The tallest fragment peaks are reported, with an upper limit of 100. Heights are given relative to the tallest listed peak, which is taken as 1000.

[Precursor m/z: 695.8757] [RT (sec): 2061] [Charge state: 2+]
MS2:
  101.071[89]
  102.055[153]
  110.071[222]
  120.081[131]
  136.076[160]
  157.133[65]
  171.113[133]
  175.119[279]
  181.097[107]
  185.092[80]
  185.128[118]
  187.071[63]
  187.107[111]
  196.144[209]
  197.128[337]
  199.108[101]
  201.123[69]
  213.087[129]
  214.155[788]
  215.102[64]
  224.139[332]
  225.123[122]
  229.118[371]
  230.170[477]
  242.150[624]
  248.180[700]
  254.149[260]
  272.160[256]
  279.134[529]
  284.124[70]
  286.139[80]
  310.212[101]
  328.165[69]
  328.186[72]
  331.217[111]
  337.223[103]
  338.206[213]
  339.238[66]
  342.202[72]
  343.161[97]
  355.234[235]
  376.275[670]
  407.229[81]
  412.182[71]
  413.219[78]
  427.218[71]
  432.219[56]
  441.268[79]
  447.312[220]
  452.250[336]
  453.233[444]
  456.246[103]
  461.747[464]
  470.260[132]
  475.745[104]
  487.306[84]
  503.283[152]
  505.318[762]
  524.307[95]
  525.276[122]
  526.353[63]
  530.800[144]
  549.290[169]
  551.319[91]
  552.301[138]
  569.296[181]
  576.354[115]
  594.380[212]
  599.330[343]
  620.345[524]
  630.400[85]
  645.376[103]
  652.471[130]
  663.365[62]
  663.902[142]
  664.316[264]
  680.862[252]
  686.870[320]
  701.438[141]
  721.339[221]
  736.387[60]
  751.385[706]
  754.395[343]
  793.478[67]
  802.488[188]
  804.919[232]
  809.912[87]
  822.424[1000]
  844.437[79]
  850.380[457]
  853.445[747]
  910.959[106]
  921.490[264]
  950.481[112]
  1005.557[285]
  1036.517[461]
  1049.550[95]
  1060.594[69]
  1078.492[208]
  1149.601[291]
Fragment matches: y1 +K(tmt) = 376.275, y2 +E = 505.318, y3 +D = 620.345, y4 +M = 751.385, y5 +A = 822.424, y6 +V = 921.490, y7 +D = 1036.517, y8 +I = 1149.601, b2 +QL = 242.150, b3 +I = 355.234, b4 +D = 470.260, y2-H2O = 487.306, b2-H2O = 224.139, b2-NH3 = 225.123, b3-H2O = 337.223, b3-NH3 = 338.206, b4-H2O = 452.250, b4-NH3 = 453.233, b5-H2O = 551.319, b5-NH3 = 552.301, a1 = 101.071, a2 = 214.155, precursor-H2O++ = 686.870, int(VA) = 171.113, int(DV-CO) = 187.107, int(ID-CO) = 201.123, int(DV) = 215.102, int(ID) = 229.118, int(DVA) = 286.139, int(IDV) = 328.186, int(LID) = 342.202, int(LIDV) = 441.268, immonium E = 102.055, whole tag = 230.170
Top hit: QLIDVAMDEK(tmt)
Conf.: 0.99
Precursor mass error: -0.6 ppm
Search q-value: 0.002
Measured neutral mass: 1389.737 Da
Stretches of unproven order: Q1-L2

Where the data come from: The biological source of the sample is Oceanidesulfovibrio marinus. Experimental condition: run type: fraction series; strain: CS1; material: cells. Digestion of the proteins employed trypsin. Acquisition details: instrument Q Exactive Plus, fragmentation HCD.